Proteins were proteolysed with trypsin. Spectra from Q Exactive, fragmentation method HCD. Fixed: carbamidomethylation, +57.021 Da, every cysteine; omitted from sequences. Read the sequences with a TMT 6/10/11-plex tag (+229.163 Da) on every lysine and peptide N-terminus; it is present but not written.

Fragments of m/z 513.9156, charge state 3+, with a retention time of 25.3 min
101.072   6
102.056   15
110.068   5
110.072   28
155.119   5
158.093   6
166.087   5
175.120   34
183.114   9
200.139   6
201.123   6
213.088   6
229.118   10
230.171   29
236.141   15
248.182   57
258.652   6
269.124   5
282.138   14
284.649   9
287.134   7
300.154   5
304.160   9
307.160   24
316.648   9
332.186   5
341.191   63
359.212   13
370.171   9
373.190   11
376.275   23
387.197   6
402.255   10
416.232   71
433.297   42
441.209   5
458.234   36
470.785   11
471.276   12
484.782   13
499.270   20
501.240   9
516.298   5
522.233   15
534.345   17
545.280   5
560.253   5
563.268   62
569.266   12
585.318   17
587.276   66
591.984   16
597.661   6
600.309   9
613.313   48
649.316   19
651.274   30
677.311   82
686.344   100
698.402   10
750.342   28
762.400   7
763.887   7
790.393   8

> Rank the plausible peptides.
EGM(+15.99)NIVEAM(+15.99)ER
P(correct): 0.99

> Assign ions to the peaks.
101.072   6 [?]
102.056   15 [imm E]
110.068   5 [?]
110.072   28 [?]
155.119   5 [?]
158.093   6 [y1-NH3]
166.087   5 [?]
175.120   34 [y1]
183.114   9 [?]
200.139   6 [?]
201.123   6 [?]
213.088   6 [?]
229.118   10 [?]
230.171   29 [intact tag]
236.141   15 [?]
248.182   57 [?]
258.652   6 [?]
269.124   5 [?]
282.138   14 [?]
284.649   9 [?]
287.134   7 [y2-NH3]
300.154   5 [internal VEA]
304.160   9 [y2]
307.160   24 [?]
316.648   9 [?]
332.186   5 [?]
341.191   63 [?]
359.212   13 [b1]
370.171   9 [?]
373.190   11 [?]
376.275   23 [?]
387.197   6 [y3-CH4SO]
402.255   10 [?]
416.232   71 [b2]
433.297   42 [?]
441.209   5 [?]
458.234   36 [y4-CH4SO]
470.785   11 [?]
471.276   12 [?]
484.782   13 [?]
499.270   20 [b3-CH4SO]
501.240   9 [?]
516.298   5 [?]
522.233   15 [y4]
534.345   17 [?]
545.280   5 [?]
560.253   5 [?]
563.268   62 [b3]
569.266   12 [?]
585.318   17 [?]
587.276   66 [y5-CH4SO]
591.984   16 [?]
597.661   6 [?]
600.309   9 [?]
613.313   48 [b4-CH4SO]
649.316   19 [a4]
651.274   30 [y5]
677.311   82 [b4]
686.344   100 [y6-CH4SO]
698.402   10 [?]
750.342   28 [y6]
762.400   7 [a5]
763.887   7 [?]
790.393   8 [b5]

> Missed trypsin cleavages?
None.